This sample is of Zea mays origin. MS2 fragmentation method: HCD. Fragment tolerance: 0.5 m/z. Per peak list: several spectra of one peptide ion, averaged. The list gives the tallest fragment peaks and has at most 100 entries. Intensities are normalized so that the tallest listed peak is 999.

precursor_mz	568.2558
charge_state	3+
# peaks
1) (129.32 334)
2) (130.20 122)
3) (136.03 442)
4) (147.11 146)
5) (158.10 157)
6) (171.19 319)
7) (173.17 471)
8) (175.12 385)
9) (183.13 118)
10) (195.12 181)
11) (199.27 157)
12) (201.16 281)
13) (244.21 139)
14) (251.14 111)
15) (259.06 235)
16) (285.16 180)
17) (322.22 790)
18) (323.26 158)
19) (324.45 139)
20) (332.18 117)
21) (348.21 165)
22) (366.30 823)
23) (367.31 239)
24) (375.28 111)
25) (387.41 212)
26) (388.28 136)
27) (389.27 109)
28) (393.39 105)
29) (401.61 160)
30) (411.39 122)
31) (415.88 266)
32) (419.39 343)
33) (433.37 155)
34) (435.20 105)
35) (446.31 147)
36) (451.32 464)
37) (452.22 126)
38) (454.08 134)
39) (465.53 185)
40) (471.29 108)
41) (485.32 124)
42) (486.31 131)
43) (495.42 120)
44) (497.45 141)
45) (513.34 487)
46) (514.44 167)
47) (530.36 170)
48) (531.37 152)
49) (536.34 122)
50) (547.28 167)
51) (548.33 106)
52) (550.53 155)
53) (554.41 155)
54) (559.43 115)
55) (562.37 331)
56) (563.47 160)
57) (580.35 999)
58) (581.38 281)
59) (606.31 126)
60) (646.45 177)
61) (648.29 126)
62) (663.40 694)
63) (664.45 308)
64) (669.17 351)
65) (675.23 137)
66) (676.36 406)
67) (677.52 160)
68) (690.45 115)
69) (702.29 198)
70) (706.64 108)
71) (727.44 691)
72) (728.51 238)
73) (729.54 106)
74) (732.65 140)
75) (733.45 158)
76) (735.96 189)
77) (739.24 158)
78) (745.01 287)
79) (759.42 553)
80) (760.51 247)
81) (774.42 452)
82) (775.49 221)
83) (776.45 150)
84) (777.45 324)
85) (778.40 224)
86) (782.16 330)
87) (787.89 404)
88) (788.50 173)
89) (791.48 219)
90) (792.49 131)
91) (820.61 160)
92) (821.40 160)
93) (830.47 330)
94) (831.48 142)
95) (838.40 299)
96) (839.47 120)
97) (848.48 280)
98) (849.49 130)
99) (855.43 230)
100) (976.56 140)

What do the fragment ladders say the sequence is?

In neutral form, the 3+ precursor at m/z 568.2558 has a mass of 1701.746 Da.

y ladder from the C-terminus, baseline water + proton = 19.018:
y1 175.12: +156.10 = R
y2 322.22: +147.10 = F
y3 451.32: +129.10 = E
y4 580.35: +129.03 = E
y5 727.44: +147.09 = perhaps F, or M(+15.99)
y6 855.43: +127.99 = K/Q
Mass difference, last y ion to MH+: 847.32 = residues not identified by this step

The b series is read from the N-terminus and starts from a proton (1.007):
b? 366.30: +365.29 = residues not identified by this step
b? 513.34: +147.04 = F
b? 676.36: +163.02 = Y
b? 777.45: +101.09 = T
b? 848.48: +71.03 = A
b? 976.56: +128.08 = K/Q

These singly charged ions give only part of the sequence: {365.29}FYTA(K/Q){147.09}EEFR.

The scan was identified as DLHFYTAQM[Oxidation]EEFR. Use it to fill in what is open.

The gap of 365.29 is DLH, calculated 365.170.
The gap of 147.09 is M[Oxidation], calculated 147.035.
The whole peptide comes to 1701.746 Da, against 1701.746 measured.

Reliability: 99%
Peak identities: 580.35 y4 | 366.30 b3 | 322.22 y2 | 727.44 y5 | 513.34 b4 | 451.32 y3 | 136.03 immonium Y | 676.36 b5 | 175.12 y1 | 669.17 y10(2+) | 777.45 b6 | 581.38 y4 M+1 | 201.16 a2 | 848.48 b7 | 367.31 b3 M+1 | 728.51 y5 M+1 | 855.43 y6 | 348.21 b3-18 | 677.52 b5 M+1 | 976.56 b8 | 849.49 b7 M+1 | 452.22 y3 M+1